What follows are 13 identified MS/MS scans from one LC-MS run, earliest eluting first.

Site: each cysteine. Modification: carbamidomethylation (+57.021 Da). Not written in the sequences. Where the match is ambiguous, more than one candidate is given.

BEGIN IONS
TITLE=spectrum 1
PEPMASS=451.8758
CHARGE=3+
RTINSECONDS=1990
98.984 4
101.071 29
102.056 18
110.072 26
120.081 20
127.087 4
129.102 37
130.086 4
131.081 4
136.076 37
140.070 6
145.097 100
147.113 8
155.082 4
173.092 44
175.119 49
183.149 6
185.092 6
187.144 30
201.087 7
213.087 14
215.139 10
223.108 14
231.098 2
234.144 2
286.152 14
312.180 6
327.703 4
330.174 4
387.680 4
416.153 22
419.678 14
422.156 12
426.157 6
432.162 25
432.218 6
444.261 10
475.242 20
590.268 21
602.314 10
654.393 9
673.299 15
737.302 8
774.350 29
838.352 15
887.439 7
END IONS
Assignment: TAETLTM[Oxidation]DYHR (firm)
Modifications: oxidation on M7; Elemental formula: C56H88N16O21S; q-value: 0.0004; Measured neutral mass: 1352.606 Da; Residues the ladder does not order: T1-A2, E3-L5
Peak identities: 102.056 [immonium E] | 110.072 [immonium H] | 136.076 [immonium Y] | 145.097 [a2] | 155.082 [b2-H2O] | 173.092 [b2] | 175.119 [y1] | 187.144 [int TL-CO] | 201.087 [int AE] | 213.087 [int ET-H2O] | 215.139 [int TL] | 231.098 [int ET] | 312.180 [y2] | 387.680 [y6-CH4SO++] | 416.153 [int DYH] | 419.678 [y6++] | 475.242 [y3] | 590.268 [y4] | 737.302 [y5] | 774.350 [y6-CH4SO] | 838.352 [y6] | 887.439 [y7-CH4SO]

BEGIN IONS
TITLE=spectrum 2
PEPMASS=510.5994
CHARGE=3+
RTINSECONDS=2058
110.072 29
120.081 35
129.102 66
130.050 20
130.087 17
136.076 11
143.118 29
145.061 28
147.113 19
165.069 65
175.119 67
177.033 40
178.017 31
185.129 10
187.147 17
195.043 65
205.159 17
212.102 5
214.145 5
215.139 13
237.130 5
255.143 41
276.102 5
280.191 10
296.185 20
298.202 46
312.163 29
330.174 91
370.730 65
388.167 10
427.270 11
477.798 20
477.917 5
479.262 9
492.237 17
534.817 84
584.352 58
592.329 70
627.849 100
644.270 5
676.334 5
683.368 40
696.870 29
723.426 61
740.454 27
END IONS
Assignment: M[Oxidation]QADNTLPLAQRR (firm)
Modifications: oxidation on M1; Elemental formula: C62H108N22O21S; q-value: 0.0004; Measured neutral mass: 1528.776 Da; Residues the ladder does not order: M1-Q2, P8-R12
Peak identities: 175.119 [y1] | 212.102 [b2-CH4SO] | 276.102 [b2] | 370.730 [y6++] | 427.270 [y7++] | 477.798 [y8++] | 534.817 [y9++] | 592.329 [y10++] | 627.849 [y11++] | 683.368 [y12-NH3++] | 723.426 [y6-NH3] | 740.454 [y6]

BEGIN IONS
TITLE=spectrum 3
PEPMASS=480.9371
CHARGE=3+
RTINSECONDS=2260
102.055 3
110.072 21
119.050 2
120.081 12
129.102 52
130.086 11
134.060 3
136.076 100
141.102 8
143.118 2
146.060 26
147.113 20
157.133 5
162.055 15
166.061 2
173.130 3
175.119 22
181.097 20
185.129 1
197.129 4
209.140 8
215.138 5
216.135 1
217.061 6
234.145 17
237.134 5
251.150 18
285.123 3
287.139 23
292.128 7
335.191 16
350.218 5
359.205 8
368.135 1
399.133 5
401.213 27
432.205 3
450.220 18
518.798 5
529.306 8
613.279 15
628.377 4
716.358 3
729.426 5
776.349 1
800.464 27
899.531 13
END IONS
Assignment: YQLHVATVKPER (firm)
Modifications: none; Elemental formula: C65H105N19O18; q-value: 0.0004; Measured neutral mass: 1439.789 Da; Residues the ladder does not order: Y1-Q2, P10-E11
Peak identities: 102.055 [immonium E] | 110.072 [immonium H] | 136.076 [immonium Y] | 175.119 [y1] | 209.140 [int HV-CO] | 237.134 [int HV] | 251.150 [int LH] | 287.139 [y2-NH3] | 292.128 [b2] | 350.218 [int LHV] | 401.213 [y3] | 518.798 [y9++] | 529.306 [y4] | 628.377 [y5] | 729.426 [y6] | 800.464 [y7] | 899.531 [y8]

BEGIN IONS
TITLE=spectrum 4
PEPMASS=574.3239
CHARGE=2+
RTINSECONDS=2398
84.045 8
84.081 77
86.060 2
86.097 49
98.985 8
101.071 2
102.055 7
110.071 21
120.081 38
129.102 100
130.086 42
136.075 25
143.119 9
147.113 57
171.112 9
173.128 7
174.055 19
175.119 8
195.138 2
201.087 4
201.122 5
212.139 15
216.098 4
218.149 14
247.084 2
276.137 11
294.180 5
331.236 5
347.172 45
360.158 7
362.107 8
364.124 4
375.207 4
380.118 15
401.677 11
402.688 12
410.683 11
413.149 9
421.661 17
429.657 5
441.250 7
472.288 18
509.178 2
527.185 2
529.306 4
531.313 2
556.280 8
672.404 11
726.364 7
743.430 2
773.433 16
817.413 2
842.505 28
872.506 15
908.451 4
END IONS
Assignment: M[Oxidation]KVEIAELAK (firm)
Modifications: oxidation on M1; Elemental formula: C50H90N12O16S; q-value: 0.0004; Measured neutral mass: 1146.633 Da; Residues the ladder does not order: M1-K2, E4-I5, A6-E7
Peak identities: 84.045 [immonium E-H2O] | 84.081 [immonium K-NH3] | 86.097 [immonium L/I] | 102.055 [immonium E] | 129.102 [y1-H2O] | 130.086 [y1-NH3] | 147.113 [y1] | 201.122 [y2-NH3] | 212.139 [b2-CH4SO] | 218.149 [y2] | 276.137 [b2] | 331.236 [y3] | 375.207 [b3] | 531.313 [y5] | 773.433 [y7] | 817.413 [b7] | 872.506 [y8]

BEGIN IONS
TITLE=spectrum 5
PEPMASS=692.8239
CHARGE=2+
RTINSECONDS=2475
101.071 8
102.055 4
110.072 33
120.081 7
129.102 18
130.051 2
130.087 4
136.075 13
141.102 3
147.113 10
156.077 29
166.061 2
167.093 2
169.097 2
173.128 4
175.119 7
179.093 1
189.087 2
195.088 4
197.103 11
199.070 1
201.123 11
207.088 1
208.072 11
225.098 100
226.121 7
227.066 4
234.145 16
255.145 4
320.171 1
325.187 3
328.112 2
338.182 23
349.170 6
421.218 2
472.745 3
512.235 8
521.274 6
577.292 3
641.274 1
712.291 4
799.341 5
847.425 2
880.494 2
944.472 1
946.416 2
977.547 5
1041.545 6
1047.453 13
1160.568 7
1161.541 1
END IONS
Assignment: SHITFSAEYDSK (firm)
Modifications: none; Elemental formula: C61H89N15O22; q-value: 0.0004; From protein: Mitochondrial outer membrane protein porin 4 (VDAC4, Q9FKM2); Measured neutral mass: 1383.633 Da; Residues the ladder does not order: S1-H2, S6-A7
Peak identities: 102.055 [immonium E] | 110.072 [immonium H] | 120.081 [immonium F] | 129.102 [y1-H2O] | 130.087 [y1-NH3] | 136.075 [immonium Y] | 147.113 [y1] | 197.103 [a2] | 207.088 [b2-H2O] | 225.098 [b2] | 234.145 [y2] | 320.171 [b3-H2O] | 338.182 [b3] | 349.170 [y3] | 421.218 [b4-H2O] | 512.235 [y4] | 641.274 [y5] | 799.341 [y7] | 946.416 [y8] | 1047.453 [y9]

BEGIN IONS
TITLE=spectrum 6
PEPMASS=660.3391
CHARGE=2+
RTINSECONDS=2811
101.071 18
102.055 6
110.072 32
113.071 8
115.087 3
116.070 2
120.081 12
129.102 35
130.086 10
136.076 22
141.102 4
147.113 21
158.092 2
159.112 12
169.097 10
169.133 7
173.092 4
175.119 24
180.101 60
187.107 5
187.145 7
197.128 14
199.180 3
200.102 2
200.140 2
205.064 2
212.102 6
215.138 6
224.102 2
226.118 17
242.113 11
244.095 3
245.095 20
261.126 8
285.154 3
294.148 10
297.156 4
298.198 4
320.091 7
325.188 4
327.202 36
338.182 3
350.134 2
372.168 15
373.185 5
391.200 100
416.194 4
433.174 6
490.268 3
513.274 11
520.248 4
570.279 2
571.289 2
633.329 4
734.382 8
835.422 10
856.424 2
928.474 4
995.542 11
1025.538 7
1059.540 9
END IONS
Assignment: LM[Oxidation]GDLGQVVPM[Oxidation]K (firm)
Modifications: oxidation on M2 and oxidation on M11; Elemental formula: C56H98N14O18S2; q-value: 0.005; From protein: NADH dehydrogenase [ubiquinone] 1 alpha subcomplex subunit 9, mitochondrial (At2g20360, Q9SK66); Measured neutral mass: 1318.664 Da; Residues the ladder does not order: L1-M2, G3-D4, L5-V8
Peak identities: 101.071 [immonium Q] | 129.102 [y1-H2O] | 130.086 [y1-NH3] | 147.113 [y1] | 197.128 [b2-CH4SO] | 261.126 [b2] | 285.154 [int GQV] | 294.148 [y2] | 320.091 [int M[Oxidation]GD] | 327.202 [y3-CH4SO] | 391.200 [y3] | 433.174 [b4] | 490.268 [y4] | 1059.540 [y10]

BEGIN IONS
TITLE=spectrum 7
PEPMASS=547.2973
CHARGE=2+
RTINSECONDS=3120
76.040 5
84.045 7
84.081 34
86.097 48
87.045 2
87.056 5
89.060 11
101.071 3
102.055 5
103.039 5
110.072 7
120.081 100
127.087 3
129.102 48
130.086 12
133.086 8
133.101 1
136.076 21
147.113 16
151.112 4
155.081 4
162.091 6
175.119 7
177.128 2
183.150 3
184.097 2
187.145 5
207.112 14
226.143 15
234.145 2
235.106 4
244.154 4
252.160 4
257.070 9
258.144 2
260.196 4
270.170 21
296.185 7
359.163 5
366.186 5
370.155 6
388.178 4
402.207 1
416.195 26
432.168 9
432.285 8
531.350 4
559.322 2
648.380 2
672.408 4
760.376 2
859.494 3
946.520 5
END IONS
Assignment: FSNDVVTALK (firm)
Modifications: none; Elemental formula: C49H80N12O16; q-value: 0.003; Measured neutral mass: 1092.580 Da; Residues the ladder does not order: N3-V5, T7-A8
Peak identities: 84.081 [immonium K-NH3] | 86.097 [immonium L/I] | 87.056 [immonium N] | 120.081 [immonium F] | 129.102 [y1-H2O] | 130.086 [y1-NH3] | 147.113 [y1] | 207.112 [a2] | 235.106 [b2] | 260.196 [y2] | 432.285 [y4] | 531.350 [y5] | 859.494 [y8] | 946.520 [y9]

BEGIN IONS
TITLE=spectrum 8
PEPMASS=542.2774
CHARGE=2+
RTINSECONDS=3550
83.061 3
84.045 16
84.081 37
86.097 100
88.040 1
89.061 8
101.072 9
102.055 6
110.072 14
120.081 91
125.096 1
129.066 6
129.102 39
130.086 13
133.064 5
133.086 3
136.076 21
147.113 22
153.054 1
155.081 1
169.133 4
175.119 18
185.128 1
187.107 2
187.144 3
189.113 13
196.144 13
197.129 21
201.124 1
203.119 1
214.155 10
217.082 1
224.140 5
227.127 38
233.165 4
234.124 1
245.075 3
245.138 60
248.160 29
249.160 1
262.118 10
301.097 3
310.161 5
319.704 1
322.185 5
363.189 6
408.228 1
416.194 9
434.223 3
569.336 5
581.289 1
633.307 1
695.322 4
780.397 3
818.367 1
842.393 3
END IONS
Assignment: QLFNFADTK (firm)
Modifications: none; Elemental formula: C50H74N12O15; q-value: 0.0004; From protein: Endoglucanase 10 (At1g75680, Q8LCP6); Measured neutral mass: 1082.540 Da; Residues the ladder does not order: Q1-L2
Peak identities: 84.045 [immonium Q-NH3] | 84.081 [immonium K-NH3] | 86.097 [immonium L/I] | 88.040 [immonium D] | 101.072 [a1] | 120.081 [immonium F] | 129.102 [y1-H2O] | 130.086 [y1-NH3] | 147.113 [y1] | 214.155 [a2] | 217.082 [int DT] | 224.140 [b2-H2O] | 234.124 [int FN-CO] | 248.160 [y2] | 262.118 [int FN] | 363.189 [y3] | 434.223 [y4] | 581.289 [y5] | 633.307 [b5-NH3] | 695.322 [y6] | 842.393 [y7]

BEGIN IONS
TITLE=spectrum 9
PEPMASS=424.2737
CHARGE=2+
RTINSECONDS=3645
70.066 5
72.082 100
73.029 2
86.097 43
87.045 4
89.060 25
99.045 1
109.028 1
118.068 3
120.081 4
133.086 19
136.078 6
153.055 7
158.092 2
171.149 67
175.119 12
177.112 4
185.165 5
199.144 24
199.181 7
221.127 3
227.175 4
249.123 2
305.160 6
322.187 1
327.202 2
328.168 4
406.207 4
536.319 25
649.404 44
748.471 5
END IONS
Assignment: VVILTFR (firm)
Modifications: none; Elemental formula: C41H70N10O9; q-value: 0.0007; Measured neutral mass: 846.533 Da; Residues the ladder does not order: L4-T5
Peak identities: 72.082 [immonium V] | 86.097 [immonium L/I] | 120.081 [immonium F] | 158.092 [y1-NH3] | 171.149 [a2] | 175.119 [y1] | 199.144 [b2] | 199.181 [int IL-CO] | 221.127 [int TF-CO] | 227.175 [int IL] | 249.123 [int TF] | 305.160 [y2-NH3] | 322.187 [y2] | 406.207 [y3-NH3] | 536.319 [y4] | 649.404 [y5] | 748.471 [y6]

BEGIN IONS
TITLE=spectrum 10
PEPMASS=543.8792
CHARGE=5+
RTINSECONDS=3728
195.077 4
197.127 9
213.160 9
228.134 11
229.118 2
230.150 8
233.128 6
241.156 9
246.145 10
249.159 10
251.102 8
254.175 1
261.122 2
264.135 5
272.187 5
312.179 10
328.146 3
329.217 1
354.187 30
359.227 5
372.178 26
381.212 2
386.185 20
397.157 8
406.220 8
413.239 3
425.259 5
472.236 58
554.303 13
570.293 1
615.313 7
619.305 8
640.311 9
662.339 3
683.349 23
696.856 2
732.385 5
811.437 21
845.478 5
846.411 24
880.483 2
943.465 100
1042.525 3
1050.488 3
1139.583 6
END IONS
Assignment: TKVDEKVDYSNLPSPVPYEELHR (firm)
Modifications: none; Elemental formula: C121H187N31O40; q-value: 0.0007; Measured neutral mass: 2714.360 Da; Residues the ladder does not order: T1-K2, D4-N11, P13-S14, H22-R23
Peak identities: 197.127 [int PV] | 228.134 [int NL] | 230.150 [b2] | 233.128 [int PY-CO] | 251.102 [int YS] | 261.122 [int PY] | 312.179 [y2] | 329.217 [b3] | 372.178 [int EEL] | 381.212 [int PSPV] | 425.259 [y3] | 472.236 [y7++] | 554.303 [y4] | 570.293 [y9++] | 640.311 [b11++] | 662.339 [y11++] | 683.349 [y5] | 696.856 [b12++] | 846.411 [y6] | 943.465 [y7] | 1042.525 [y8] | 1139.583 [y9]

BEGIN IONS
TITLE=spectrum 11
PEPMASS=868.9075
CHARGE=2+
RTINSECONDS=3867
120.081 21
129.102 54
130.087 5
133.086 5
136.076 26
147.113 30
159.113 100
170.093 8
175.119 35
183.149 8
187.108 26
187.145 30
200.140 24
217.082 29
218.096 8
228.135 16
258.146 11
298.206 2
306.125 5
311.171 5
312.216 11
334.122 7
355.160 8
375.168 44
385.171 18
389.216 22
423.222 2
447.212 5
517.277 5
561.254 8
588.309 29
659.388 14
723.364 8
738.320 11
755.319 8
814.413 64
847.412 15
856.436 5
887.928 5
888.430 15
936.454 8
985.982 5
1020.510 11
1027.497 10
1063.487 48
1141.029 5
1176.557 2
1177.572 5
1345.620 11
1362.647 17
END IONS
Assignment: NLM[Oxidation]WISECVAQNQK (firm)
Modifications: oxidation on M3; Elemental formula: C73H117N21O24S2; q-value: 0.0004; Measured neutral mass: 1735.800 Da; Residues the ladder does not order: N1-L2, S6-E7, C8-V9, N12-Q13
Peak identities: 129.102 [y1-H2O] | 130.087 [y1-NH3] | 147.113 [y1] | 200.140 [a2] | 228.135 [b2] | 258.146 [y2-NH3] | 311.171 [b3-CH4SO] | 375.168 [b3] | 389.216 [y3] | 517.277 [y4] | 561.254 [b4] | 588.309 [y5] | 847.412 [y7] | 1063.487 [y9] | 1176.557 [y10] | 1345.620 [y11-NH3] | 1362.647 [y11]

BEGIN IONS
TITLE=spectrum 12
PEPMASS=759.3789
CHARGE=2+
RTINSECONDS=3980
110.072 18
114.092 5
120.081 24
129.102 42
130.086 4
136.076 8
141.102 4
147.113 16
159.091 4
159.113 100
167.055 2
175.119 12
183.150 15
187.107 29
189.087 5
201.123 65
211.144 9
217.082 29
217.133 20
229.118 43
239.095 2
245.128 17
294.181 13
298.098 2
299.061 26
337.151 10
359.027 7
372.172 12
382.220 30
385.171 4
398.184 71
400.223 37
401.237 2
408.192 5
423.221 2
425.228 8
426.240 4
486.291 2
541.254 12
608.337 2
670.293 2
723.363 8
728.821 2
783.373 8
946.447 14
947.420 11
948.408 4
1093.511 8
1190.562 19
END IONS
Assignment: DIVPFYLEHCPK (firm)
Modifications: only the fixed ones; Elemental formula: C71H104N16O19S; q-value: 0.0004; Measured neutral mass: 1516.743 Da; Residues the ladder does not order: D1-I2, H9-P11
Peak identities: 110.072 [immonium H] | 120.081 [immonium F] | 129.102 [y1-H2O] | 130.086 [y1-NH3] | 136.076 [immonium Y] | 147.113 [y1] | 201.123 [a2] | 229.118 [b2] | 408.192 [int PFY] | 541.254 [y4] | 670.293 [y5] | 783.373 [y6] | 946.447 [y7] | 1093.511 [y8] | 1190.562 [y9]

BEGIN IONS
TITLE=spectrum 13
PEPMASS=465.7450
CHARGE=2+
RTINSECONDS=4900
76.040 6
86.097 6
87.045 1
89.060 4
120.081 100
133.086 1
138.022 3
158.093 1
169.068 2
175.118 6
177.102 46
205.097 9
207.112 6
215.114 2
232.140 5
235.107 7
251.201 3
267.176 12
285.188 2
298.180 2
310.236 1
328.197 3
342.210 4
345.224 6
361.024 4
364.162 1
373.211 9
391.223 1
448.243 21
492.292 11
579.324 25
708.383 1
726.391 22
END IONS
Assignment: GFFSFLGR (firm)
Modifications: none; Elemental formula: C46H63N11O10; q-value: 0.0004; Measured neutral mass: 929.475 Da; Residues the ladder does not order: G1-F2
Peak identities: 86.097 [immonium L/I] | 120.081 [immonium F] | 158.093 [y1-NH3] | 175.118 [y1] | 177.102 [a2] | 205.097 [b2] | 207.112 [int FS-CO] | 215.114 [y2-NH3] | 232.140 [y2] | 235.107 [int FS] | 328.197 [y3-NH3] | 345.224 [y3] | 492.292 [y4] | 579.324 [y5] | 708.383 [y6-H2O] | 726.391 [y6]

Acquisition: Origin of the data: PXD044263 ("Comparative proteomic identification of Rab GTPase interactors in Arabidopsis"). Sample: Arabidopsis thaliana. Sample details: strain: Col-0; material: roots; treatment: naphthyl acetic acid; dose: 5 µM; time: 3 days after treatment (17 days growth); medium: 0.3x Murashige and Skoog, 1% sucrose, liquid; extract: anti-GFP co-immunoprecipitation of crosslinked microsomes. Proteolysis was carried out with trypsin. The mass spectrometer used for acquisition was Q Exactive.